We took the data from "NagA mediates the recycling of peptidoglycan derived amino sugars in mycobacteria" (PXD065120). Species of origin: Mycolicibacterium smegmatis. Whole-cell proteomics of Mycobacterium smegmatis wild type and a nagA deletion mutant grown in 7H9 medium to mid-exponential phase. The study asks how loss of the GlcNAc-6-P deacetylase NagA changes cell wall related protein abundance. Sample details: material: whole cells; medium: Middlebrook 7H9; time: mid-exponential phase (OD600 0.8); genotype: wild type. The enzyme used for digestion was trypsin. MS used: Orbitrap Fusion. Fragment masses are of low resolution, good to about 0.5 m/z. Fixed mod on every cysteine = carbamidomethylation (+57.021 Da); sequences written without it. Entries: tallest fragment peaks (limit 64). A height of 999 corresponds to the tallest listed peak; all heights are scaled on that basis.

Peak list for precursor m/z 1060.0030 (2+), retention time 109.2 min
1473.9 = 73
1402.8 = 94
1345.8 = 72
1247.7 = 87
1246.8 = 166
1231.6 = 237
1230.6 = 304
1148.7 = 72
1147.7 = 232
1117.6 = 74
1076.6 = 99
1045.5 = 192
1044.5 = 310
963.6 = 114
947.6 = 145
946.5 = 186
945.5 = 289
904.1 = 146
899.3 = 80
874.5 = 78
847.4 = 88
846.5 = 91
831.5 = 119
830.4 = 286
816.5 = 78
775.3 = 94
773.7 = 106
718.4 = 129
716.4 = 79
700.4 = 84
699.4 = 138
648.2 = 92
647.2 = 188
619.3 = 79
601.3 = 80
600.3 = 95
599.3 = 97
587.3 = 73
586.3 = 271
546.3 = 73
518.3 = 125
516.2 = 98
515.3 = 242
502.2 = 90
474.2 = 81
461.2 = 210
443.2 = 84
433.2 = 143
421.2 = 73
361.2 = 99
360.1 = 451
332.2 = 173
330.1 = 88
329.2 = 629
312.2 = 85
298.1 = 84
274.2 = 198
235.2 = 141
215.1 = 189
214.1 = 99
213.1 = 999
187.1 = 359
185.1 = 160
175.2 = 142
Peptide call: TLPDFPSMWVDMLAGEPGR (prob. 0.99)
Molecular formula: C95H143N23O28S2
Precursor mass error: +0.0 ppm
Cleavages seen: 12 of 18
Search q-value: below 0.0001
Source protein: 3-phosphoshikimate 1-carboxyvinyltransferase (aroA, I7FZ07)
Protein's organism: Mycolicibacterium smegmatis
Order taken from the database: T1-L2, D4-F5, P6-M8, G15-E16, P17-G18
Assignments: 329.2: y3 | 187.1: a2 | 1044.5: y10 | 1230.6: y11 | 945.5: y9 | 830.4: y8 | 586.3: y6 | 515.3: y5 | 1231.6: y11 isotope | 1045.5: y10 isotope | 215.1: b2 | 946.5: y9 isotope | 175.2: y1 | 699.4: y7 | 831.5: y8 isotope | 773.7: y14++ | 516.2: y5 isotope | 312.2: b3 | 546.3: a5 | 587.3: y6 isotope